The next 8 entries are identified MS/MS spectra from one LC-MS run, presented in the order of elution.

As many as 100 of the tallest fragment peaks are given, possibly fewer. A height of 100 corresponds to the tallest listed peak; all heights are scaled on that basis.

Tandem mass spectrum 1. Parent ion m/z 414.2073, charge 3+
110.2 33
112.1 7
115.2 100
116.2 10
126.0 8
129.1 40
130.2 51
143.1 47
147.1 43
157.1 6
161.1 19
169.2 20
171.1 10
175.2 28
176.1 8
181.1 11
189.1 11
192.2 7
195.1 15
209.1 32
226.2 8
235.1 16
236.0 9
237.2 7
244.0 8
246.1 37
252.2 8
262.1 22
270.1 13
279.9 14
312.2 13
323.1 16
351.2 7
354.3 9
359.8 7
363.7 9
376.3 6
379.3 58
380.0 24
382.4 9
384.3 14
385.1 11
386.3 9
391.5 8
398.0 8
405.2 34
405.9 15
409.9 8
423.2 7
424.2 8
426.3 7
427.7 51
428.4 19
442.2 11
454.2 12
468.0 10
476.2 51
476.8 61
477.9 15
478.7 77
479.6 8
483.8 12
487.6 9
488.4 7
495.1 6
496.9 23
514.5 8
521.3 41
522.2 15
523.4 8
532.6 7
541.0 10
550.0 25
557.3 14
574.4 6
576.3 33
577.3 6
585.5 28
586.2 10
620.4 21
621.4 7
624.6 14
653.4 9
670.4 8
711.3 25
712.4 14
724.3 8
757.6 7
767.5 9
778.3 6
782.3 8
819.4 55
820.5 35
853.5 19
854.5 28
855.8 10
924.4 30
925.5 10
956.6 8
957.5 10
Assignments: imm H = 110.2 | a2 = 115.2 | y1-H2O = 129.1 | b2 = 143.1 | y1 = 147.1 | y2 = 246.1 | y8++ = 478.7 | y9++ = 514.5 | y10++ = 550.0 | y5 = 576.3 | y5 isotope = 577.3 | y11++ = 585.5 | y7 = 819.4 | y7 isotope = 820.5 | y8 = 956.6
Candidates: {"AAAAHGWSNEVK": "confident"}
Monoisotopic mass: 1239.5996 Da | Error: +0.4 ppm | Backbone bonds with an ion: 8 of 11 | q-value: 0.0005

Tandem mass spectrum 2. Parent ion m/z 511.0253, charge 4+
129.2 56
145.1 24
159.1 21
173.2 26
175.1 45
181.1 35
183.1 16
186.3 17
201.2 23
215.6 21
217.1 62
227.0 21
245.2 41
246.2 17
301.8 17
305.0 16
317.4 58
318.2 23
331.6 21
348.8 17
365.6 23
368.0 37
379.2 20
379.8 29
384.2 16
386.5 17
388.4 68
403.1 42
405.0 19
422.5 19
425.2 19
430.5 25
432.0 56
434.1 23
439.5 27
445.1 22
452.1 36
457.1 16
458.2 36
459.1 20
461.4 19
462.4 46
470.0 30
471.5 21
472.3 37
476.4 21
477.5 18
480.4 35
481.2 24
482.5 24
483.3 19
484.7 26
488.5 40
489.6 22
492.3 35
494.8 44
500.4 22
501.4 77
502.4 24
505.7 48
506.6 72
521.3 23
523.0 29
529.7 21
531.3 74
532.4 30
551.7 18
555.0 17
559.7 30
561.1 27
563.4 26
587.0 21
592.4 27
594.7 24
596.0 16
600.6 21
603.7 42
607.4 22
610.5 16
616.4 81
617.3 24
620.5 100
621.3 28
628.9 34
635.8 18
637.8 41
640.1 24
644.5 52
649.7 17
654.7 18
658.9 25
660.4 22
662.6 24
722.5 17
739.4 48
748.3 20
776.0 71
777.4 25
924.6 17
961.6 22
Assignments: b2 = 159.1 | y1 = 175.1 | b7++ = 388.4 | b12+++ = 403.1 | b8++ or b13+++ = 432.0 | b4 = 452.1 | y4 = 462.4 | prec-H2O++++ = 506.6 | y5 = 563.4 | b12++ = 603.7 | y6 = 620.5 | y6 isotope = 621.3 | b6 = 662.6 | y8 = 748.3 | b9 = 961.6
Candidates: {"SARHPIISVTGSSGAGTTSVR": "confident"}
Monoisotopic mass: 2040.0712 Da | Error: +0.4 ppm | Backbone bonds with an ion: 11 of 20 | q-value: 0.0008

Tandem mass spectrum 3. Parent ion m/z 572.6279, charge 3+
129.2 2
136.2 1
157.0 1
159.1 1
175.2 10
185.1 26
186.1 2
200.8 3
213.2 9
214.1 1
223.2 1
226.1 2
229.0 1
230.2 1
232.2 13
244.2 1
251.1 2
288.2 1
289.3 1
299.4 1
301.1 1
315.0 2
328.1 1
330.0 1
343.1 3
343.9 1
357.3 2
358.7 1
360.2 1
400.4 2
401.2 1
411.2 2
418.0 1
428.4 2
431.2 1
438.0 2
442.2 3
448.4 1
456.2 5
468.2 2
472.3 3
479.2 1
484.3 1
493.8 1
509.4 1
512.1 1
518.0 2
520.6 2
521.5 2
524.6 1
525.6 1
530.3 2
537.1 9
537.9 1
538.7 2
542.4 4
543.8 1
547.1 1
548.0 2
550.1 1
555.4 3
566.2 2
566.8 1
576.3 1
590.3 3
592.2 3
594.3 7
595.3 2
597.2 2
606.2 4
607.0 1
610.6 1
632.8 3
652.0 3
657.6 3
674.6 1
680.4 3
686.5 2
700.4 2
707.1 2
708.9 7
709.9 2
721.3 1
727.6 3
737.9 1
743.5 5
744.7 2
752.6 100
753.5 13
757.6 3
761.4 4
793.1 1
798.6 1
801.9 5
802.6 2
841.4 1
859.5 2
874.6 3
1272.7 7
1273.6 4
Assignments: y1 = 175.2 | a2 = 185.1 | b2 = 213.2 | y2 = 232.2 | y5-NH3 = 472.3 | y11++ = 537.1 | y6 = 590.3 | y12++ = 594.3 | y13++ = 652.0 | y14++ = 680.4 | y15++ = 708.9 | y16++ = 752.6 | y17++ = 801.9
Candidates: {"LVSGGDDGRVVATAADGR": "confident"}
Monoisotopic mass: 1714.8598 Da | Error: +1.2 ppm | Backbone bonds with an ion: 10 of 17 | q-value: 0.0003

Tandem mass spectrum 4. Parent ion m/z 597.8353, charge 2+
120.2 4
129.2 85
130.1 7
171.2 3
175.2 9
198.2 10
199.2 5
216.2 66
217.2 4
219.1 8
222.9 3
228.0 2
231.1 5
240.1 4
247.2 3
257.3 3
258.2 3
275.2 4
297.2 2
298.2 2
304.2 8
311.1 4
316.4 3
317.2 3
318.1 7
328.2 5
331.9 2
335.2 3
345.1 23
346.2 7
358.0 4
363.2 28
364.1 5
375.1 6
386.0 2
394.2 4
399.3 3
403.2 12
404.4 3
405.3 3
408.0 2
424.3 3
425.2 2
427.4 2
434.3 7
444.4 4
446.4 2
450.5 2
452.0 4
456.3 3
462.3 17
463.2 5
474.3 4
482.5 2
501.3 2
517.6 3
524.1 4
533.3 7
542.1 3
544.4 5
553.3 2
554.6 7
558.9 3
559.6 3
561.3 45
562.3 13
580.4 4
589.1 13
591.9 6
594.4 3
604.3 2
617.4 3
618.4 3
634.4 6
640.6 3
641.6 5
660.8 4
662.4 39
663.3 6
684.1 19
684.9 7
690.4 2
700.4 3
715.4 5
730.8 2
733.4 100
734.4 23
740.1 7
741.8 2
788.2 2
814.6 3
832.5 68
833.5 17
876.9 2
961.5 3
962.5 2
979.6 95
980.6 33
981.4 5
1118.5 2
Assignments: imm F = 120.2 | y1 = 175.2 | b2-H2O = 198.2 | b2 = 216.2 | y3 = 317.2 | a3 = 335.2 | b3-H2O = 345.1 | b3 = 363.2 | b3 isotope = 364.1 | a4 = 434.3 | b4-H2O = 444.4 | y4-H2O = 446.4 | b4 = 462.3 | b4 isotope = 463.2 | b5 = 533.3 | y5 = 561.3 | y5 isotope = 562.3 | prec-H2O++ = 589.1 | b6-NH3 = 617.4 | b6 = 634.4 | y6 = 662.4 | y6 isotope = 663.3 | y7-H2O = 715.4 | y7 = 733.4 | y7 isotope = 734.4 | y8 = 832.5 | y8 isotope = 833.5 | y9 = 979.6 | y9 isotope = 980.6
Candidates: {"SKFVATPFAAR": "confident"}
Monoisotopic mass: 1193.6557 Da | Error: +0.3 ppm | Backbone bonds with an ion: 7 of 10 | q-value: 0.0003

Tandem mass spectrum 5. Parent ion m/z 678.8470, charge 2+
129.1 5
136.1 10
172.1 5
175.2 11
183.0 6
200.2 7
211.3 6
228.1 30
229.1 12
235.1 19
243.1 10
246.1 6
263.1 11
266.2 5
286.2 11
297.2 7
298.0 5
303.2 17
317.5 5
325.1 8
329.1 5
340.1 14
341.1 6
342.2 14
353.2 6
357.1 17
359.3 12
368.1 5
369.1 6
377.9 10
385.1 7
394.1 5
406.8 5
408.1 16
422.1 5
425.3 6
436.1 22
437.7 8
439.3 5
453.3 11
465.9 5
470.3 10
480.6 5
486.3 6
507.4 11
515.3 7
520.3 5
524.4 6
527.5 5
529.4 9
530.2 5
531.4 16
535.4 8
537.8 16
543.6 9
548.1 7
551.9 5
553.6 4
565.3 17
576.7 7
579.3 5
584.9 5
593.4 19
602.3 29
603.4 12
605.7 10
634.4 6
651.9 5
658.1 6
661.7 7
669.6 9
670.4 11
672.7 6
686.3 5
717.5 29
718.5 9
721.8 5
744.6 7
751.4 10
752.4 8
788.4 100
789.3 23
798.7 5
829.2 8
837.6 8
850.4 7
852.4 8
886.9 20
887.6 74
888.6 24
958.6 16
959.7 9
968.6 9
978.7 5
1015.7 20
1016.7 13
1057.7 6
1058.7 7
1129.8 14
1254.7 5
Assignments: y1 = 175.2 | a2 = 200.2 | b2-NH3 = 211.3 | b2 = 228.1 | y2 = 246.1 | b3 = 342.2 | y3 = 359.3 | b5-NH3 = 453.3 | b5 = 470.3 | y5 = 531.4 | y12++ = 565.3 | y6 = 602.3 | y6 isotope = 603.4 | y7 = 717.5 | y7 isotope = 718.5 | y8 = 788.4 | y8 isotope = 789.3 | y9 = 887.6 | y9 isotope = 888.6 | y10 = 958.6 | y10 isotope = 959.7 | y11 = 1015.7 | y11 isotope = 1016.7 | y12 = 1129.8
Candidates: {"LNNGAVADAGDIAR": "confident"}
Monoisotopic mass: 1355.6793 Da | Error: +0.1 ppm | Backbone bonds with an ion: 11 of 13 | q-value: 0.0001

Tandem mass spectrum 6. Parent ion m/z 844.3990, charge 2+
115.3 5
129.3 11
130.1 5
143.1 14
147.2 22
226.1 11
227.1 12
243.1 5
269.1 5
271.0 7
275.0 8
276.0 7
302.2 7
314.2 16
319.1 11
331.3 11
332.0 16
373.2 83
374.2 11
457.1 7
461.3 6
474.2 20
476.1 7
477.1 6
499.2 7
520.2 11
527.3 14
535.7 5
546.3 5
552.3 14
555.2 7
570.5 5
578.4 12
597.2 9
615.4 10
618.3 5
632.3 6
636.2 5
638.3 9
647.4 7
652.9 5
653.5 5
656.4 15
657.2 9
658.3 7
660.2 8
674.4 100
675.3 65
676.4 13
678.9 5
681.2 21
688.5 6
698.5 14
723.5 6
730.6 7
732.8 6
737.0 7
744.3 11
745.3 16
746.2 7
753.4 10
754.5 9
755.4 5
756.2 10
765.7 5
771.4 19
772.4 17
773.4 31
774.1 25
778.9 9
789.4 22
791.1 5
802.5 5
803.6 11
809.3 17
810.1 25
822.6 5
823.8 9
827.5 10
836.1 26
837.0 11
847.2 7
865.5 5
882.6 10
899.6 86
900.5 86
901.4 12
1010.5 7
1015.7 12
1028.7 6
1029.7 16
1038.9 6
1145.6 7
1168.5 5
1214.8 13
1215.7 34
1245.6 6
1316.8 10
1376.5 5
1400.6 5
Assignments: b2 = 143.1 | y1 = 147.2 | b4 = 314.2 | y3 = 373.2 | y3 isotope = 374.2 | b5-NH3 = 457.1 | b5 = 474.2 | y4 = 520.2 | a6 = 632.3 | y6-H2O = 656.4 | b6 = 660.2 | y6 = 674.4 | b14++ or b7-H2O = 771.4 | y13++ = 773.4 | b7 = 789.4 | y7 = 802.5 | y8 = 899.6 | y9 = 1028.7 | b11 = 1168.5 | y10 = 1214.8
Candidates: {"AAGNC[Carbamidomethyl]WEPKPGFPEK": "confident"}
Monoisotopic mass: 1686.7824 Da | Error: +0.6 ppm | Backbone bonds with an ion: 10 of 14 | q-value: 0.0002

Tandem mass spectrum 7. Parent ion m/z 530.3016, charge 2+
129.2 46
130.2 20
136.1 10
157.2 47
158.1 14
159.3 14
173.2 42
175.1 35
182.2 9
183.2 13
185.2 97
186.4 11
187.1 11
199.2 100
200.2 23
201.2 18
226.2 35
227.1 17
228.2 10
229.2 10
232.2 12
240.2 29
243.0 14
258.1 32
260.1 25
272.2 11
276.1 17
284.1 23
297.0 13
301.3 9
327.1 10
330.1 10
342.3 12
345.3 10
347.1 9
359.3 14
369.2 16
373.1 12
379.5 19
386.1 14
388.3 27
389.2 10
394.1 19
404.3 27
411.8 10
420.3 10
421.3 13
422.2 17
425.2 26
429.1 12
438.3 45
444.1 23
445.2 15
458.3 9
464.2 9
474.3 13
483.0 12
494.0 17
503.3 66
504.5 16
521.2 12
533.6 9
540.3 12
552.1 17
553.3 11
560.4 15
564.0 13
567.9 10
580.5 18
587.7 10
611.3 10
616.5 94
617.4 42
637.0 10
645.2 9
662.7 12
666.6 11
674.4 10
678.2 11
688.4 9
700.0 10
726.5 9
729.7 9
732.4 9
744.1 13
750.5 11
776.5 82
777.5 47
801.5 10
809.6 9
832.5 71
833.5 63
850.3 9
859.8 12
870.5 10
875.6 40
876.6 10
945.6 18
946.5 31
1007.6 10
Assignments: a2 or y1-H2O = 157.2 | y1 = 175.1 | b2 = 185.2 | y2 = 276.1 | b3 = 284.1 | y3 = 404.3 | y7++ = 438.3 | y4 = 503.3 | y4 isotope = 504.5 | y5 = 616.5 | y5 isotope = 617.4 | y6 = 776.5 | y6 isotope = 777.5 | y7 = 875.6 | y7 isotope = 876.6 | y8 = 946.5
Candidates: {"IAVC[Carbamidomethyl]LVQTR": "confident"}
Monoisotopic mass: 1058.5907 Da | Error: -1.9 ppm | Backbone bonds with an ion: 8 of 8 | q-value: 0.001

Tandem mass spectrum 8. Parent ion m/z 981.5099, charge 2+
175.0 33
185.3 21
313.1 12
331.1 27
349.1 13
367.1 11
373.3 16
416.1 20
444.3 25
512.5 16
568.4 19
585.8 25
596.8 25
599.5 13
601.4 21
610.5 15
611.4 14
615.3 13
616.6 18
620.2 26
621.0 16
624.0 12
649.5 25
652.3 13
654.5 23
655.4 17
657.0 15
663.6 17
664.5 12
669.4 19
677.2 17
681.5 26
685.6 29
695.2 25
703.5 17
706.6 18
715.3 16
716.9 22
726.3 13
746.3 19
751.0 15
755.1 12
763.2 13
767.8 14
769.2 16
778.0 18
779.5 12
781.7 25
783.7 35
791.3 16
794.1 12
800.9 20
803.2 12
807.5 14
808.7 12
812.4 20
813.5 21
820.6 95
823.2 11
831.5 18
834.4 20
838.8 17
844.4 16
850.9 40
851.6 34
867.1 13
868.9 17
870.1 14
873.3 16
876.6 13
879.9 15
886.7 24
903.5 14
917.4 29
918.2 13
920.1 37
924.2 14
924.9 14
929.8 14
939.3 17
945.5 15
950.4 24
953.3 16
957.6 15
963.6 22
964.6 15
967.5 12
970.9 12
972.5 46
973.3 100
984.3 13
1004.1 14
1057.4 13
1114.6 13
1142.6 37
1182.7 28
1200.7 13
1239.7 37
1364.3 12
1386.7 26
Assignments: y1 = 175.0 | b3-H2O = 331.1 | b3 = 349.1 | y4 = 444.3 | y6 = 652.3 | y15++ = 807.5 | y8 = 820.6 | y16++ = 850.9 | y9 = 957.6 | prec-H2O++ = 972.5 | b10 = 1142.6 | y11 = 1182.7 | y12 = 1239.7 | y13 = 1386.7
Candidates: {"NFSINFGPQHPAAHGVLR": "confident"}
Monoisotopic mass: 1961.0020 Da | Error: +1.6 ppm | Backbone bonds with an ion: 10 of 17 | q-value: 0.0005

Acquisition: The sample material stems from Methylorubrum extorquens PA1. The sample: strain: PA1; material: bacterial cells. The proteins had been digested by trypsin. Run on Orbitrap Fusion, fragmented with HCD. The fragment scans are low resolution (about ±0.5 m/z).